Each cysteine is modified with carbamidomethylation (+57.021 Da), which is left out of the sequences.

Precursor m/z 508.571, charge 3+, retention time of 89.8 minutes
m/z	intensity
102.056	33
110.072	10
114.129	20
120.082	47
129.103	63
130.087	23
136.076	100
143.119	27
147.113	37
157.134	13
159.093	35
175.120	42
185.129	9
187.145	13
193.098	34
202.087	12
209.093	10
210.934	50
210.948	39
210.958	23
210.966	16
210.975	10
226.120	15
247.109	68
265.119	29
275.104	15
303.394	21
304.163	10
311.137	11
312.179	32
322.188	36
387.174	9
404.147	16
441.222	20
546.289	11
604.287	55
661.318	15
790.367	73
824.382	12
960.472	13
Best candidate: EYEAAGIWYEHR
Probability correct: 99%
PTMs: none
Monoisotopic mass: 1522.6841 Da
Cleavages seen: 6 of 11
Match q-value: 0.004
Annotated peaks:
102.056	33	a1
110.072	10	immonium H
114.129	20	?
120.082	47	?
129.103	63	?
130.087	23	?
136.076	100	immonium Y
143.119	27	?
147.113	37	?
157.134	13	?
159.093	35	immonium W
175.120	42	y1
185.129	9	?
187.145	13	?
193.098	34	?
202.087	12	?
209.093	10	?
210.934	50	?
210.948	39	?
210.958	23	?
210.966	16	?
210.975	10	?
226.120	15	?
247.109	68	?
265.119	29	a2
275.104	15	b2-H2O
303.394	21	?
304.163	10	?
311.137	11	?
312.179	32	y2
322.188	36	?
387.174	9	y5-NH3^2
404.147	16	b3-H2O
441.222	20	y3
546.289	11	?
604.287	55	y4
661.318	15	?
790.367	73	y5
824.382	12	?
960.472	13	y7

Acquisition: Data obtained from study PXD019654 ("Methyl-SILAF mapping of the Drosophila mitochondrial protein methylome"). The analysed material came from Drosophila melanogaster. Protein digestion was performed with trypsin. Frag. method: HCD.